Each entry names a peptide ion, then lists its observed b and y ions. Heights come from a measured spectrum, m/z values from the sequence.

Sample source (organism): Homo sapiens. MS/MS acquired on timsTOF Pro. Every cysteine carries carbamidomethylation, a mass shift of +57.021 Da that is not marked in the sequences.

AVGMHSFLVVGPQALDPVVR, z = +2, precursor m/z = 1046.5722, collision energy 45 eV
470.309	84	y4
496.234	75	b5
583.266	23	b6
698.420	63	y6
730.334	61	b7
843.418	42	b8
942.487	87	b9
994.568	72	y9
1041.555	58	b10
1051.589	50	y10
1150.658	42	y11
1249.726	100	y12
1362.810	47	y13
1596.911	34	y15

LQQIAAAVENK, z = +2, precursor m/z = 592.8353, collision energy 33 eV
242.150	39	b2
370.208	40	b3
390.198	33	y3
483.293	39	b4
560.304	100	y5
631.341	34	y6
702.378	16	y7
815.462	76	y8
924.515	20	b9
943.521	36	y9

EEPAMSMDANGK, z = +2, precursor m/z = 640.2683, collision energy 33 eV
259.092	97	b2
389.214	48	y4
504.241	74	y5
722.314	42	y7
853.354	100	y8
924.391	44	y9
1021.444	78	y10

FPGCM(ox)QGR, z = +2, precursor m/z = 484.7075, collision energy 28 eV
245.128	66	b2
360.199	62	y3
507.234	69	y4
667.265	70	y5
724.286	100	y6
821.339	71	y7

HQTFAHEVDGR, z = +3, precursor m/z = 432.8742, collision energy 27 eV
232.140	26	y2
266.125	26	b2
347.167	23	y3
361.672	35	b6++
367.172	21	b3
392.191	32	y7++
426.193	35	b7++
446.236	24	y4
465.725	32	y8++
475.728	24	b8++
514.241	19	b4
516.249	24	y9++
575.278	100	y5
585.278	34	b5
712.337	48	y6
722.337	22	b6
783.374	21	y7
930.443	30	y8
1031.490	31	y9

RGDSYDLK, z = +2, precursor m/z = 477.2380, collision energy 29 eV
260.197	32	y2
329.157	60	b3
416.189	18	b4
538.287	52	y4
579.252	50	b5
694.279	100	b6
807.363	38	b7

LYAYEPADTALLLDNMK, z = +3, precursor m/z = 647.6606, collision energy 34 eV
277.155	10	b2
278.153	24	y2
348.192	18	b3
367.199	15	y6++
392.196	21	y3
507.223	35	y4
511.255	10	b4
620.307	100	y5
640.298	47	b5
651.342	35	y12++
733.391	100	y6
737.350	8	b6
808.388	9	b7
846.475	50	y7
914.445	8	y16++
917.512	13	y8
923.415	10	b8
1018.560	16	y9
1024.462	10	b9
1095.499	9	b10
1133.587	16	y10
1204.624	9	y11
1208.583	8	b11
1301.677	15	y12